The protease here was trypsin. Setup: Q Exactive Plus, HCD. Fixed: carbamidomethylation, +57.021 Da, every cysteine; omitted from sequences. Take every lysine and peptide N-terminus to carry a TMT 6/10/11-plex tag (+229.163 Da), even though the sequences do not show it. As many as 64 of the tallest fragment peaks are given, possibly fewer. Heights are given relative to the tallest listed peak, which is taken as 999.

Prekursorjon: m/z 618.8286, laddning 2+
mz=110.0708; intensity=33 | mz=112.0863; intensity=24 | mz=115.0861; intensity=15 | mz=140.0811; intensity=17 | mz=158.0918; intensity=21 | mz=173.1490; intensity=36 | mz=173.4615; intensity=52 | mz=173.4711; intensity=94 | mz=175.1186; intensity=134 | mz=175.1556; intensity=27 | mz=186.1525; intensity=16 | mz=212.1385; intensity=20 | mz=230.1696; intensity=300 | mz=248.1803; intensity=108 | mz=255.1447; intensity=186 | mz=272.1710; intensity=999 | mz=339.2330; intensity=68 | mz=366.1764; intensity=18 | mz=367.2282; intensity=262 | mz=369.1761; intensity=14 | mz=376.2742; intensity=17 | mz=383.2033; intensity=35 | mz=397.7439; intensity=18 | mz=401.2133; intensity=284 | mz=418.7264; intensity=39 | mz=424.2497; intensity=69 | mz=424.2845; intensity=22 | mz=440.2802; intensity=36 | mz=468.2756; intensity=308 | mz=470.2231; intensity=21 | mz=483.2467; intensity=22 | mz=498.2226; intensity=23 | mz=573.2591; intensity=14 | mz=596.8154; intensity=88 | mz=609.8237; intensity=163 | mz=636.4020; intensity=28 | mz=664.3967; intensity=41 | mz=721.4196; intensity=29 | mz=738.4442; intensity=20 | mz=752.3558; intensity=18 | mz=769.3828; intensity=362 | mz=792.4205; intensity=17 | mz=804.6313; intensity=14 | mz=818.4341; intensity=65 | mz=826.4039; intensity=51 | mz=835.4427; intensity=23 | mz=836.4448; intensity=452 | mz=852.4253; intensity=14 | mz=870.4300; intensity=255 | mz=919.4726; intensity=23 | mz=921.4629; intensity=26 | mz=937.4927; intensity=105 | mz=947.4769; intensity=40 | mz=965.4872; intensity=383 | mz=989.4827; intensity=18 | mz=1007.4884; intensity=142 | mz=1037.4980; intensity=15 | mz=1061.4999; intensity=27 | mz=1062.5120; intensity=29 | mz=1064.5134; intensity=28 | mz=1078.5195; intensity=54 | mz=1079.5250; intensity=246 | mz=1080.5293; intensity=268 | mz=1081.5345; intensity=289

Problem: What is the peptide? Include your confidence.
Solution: HTPVGDEPR - 0.99

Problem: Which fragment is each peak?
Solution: H immonium (110.0708); R-NH3 immonium (112.0863); y1-NH3 (158.0918); y1 (175.1186); cleaved tag (230.1696); y2-NH3 (255.1447); y2 (272.1710); a1 (339.2330); b1 (367.2282); int(PVGD) (369.1761); y3-H2O (383.2033); y3 (401.2133); b6(2+) (418.7264); a2 (440.2802); b2 (468.2756); b7(2+) (483.2467); y5 (573.2591); parent-H2O(2+) (609.8237); a4 (636.4020); b4 (664.3967); b5 (721.4196); y7-NH3 (752.3558); y7 (769.3828); b6-H2O (818.4341); b6 (836.4448); y8-H2O (852.4253); y8 (870.4300); a7 (937.4927); b7-H2O (947.4769); b7 (965.4872)